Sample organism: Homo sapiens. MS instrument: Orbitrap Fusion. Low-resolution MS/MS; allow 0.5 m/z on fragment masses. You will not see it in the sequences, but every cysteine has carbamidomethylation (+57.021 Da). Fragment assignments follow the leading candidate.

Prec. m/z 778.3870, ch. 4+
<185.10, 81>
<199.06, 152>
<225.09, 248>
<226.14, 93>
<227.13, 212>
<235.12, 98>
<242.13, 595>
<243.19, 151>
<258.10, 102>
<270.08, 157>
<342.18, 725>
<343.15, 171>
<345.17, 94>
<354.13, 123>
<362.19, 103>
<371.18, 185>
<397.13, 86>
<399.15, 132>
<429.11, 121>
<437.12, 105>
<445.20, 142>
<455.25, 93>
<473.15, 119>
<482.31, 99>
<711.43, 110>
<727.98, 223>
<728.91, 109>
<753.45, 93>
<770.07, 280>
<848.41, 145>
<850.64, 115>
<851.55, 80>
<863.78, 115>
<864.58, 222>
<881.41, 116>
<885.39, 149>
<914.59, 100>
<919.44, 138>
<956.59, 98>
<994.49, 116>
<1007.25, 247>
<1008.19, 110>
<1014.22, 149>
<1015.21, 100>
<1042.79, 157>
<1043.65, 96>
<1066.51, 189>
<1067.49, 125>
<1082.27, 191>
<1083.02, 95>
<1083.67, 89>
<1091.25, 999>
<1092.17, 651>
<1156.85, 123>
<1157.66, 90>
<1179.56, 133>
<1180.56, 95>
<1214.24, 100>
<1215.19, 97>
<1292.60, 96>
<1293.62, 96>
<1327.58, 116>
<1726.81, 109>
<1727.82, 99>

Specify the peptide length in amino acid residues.
Residues: 28.

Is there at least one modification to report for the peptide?
Reportable modification: yes; a heavy SILAC label on K28.

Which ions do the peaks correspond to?
270.08 -> y2 +DK(+8), 185.10 -> y3 2+ +V, 482.31 -> y4 +L, 711.43 -> y6 +ND, 848.41 -> y7 +H, 919.44 -> y8 +A, 1066.51 -> y9 +F, 1179.56 -> y10 +L, 1292.60 -> y11 +I, 1726.81 -> y15, 914.59 -> y16 2+ +T, 1007.25 -> y18 2+ +GQ, 1042.79 -> y19 2+ +A, 1091.25 -> y20 2+ +P, 727.98 -> y20 3+, 1156.85 -> y21 2+ +M, 1214.24 -> y22 2+ +D, 1327.58 -> y24 2+ +PE, 885.39 -> y24 3+, 242.13 -> b2 +LQ, 371.18 -> b3 +E, 225.09 -> b2-NH3, 354.13 -> b3-NH3, 1014.22 -> b19-H2O 2+, 1067.49 -> y9 13C, 1180.56 -> y10 13C, 1293.62 -> y11 13C, 1727.82 -> y15 13C

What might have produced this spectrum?
LQESPEDMPAGQTPHTVILFAHNDLVDK(+8)
Confidence: confident

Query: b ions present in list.
b2 and b3.